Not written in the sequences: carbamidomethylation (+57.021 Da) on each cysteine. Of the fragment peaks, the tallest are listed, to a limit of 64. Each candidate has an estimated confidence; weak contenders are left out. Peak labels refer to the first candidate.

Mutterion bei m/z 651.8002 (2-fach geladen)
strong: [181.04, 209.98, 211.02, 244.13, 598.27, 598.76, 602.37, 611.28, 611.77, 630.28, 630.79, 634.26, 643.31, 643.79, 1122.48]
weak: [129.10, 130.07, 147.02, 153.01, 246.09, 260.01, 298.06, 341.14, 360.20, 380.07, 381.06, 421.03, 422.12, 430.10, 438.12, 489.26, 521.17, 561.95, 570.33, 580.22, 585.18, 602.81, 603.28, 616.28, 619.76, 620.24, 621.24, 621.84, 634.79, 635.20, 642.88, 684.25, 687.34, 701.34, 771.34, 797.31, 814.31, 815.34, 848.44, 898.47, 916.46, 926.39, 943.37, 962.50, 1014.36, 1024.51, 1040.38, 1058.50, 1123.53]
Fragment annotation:
- 1122.48: y9
- 602.37: y5
- 181.04: b1
- 701.34: y6
- 489.26: y4
- 684.25: b5-NH3
- 147.02: y1
- 1123.53: y9 M+1
- 360.20: y3
- 962.50: y8
- 153.01: a1
- 585.18: b4-NH3
- 797.31: b6-NH3
- 438.12: b3-NH3
- 246.09: y2
- 926.39: b7-NH3
- 341.14: b2
- 1040.38: b8-NH3
- 848.44: y7
- 561.95: y9^2
- 129.10: y1-H2O
- 642.88: p-H2O^2
- 814.31: b6
- 943.37: b7
Leading candidate: [+43.0058]-HCNM[+15.9949]VLENVK
Assignment confidence: 90%
Other possibilities: none
Error: +0.2 ppm | Intensity explained: 26% | Measured neutral mass: 1301.586 Da

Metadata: In terms of species, the sample is from Homo sapiens. Protease for the digest: trypsin. Mass spectrometer Orbitrap Fusion Lumos, fragmentation HCD. Expect fragment mass errors of up to 0.5 m/z.